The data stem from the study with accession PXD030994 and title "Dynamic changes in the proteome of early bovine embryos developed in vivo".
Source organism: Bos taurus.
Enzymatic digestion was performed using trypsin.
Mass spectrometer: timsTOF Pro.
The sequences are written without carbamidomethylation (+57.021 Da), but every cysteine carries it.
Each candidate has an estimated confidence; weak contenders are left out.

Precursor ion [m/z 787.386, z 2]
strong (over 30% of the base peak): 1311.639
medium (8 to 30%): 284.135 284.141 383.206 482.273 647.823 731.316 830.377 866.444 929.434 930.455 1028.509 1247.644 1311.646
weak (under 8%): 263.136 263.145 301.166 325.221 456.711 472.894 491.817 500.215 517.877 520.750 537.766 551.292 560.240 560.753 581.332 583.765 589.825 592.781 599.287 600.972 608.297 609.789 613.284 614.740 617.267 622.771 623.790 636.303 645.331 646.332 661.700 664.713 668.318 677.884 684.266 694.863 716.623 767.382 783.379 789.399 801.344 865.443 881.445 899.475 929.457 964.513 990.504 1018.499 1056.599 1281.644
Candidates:
1. YVPWVVVNGEHM[+15.9949]K [near certain, 99%]
Mods: oxidation on M12 | Calculated monoisotopic mass: 1572.7759 Da | Explained intensity: 36% | Bonds covered: 7 of 12 | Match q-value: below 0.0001 | Protein match: Gamma-interferon-inducible lysosomal thiol reductase (IFI30, A6QPN6) | Species: Bos taurus | Measured neutral mass: 1572.757 Da
Labelled peaks: b2 (263.136) | internal VPW (383.206) | y8-NH3 2+ (456.711) | internal VPWV (482.273) | y4 (560.240) | y10-NH3 2+ (599.287) | y5 (617.267) | b5 (645.331) | y11-NH3 2+ (647.823) | y6 (731.316) | y7 (830.377) | y8-CH4SO (865.443) | y8 (929.457) | y9-CH4SO (964.513) | y9 (1028.509) | y11-CH4SO (1247.644) | y11 (1311.646)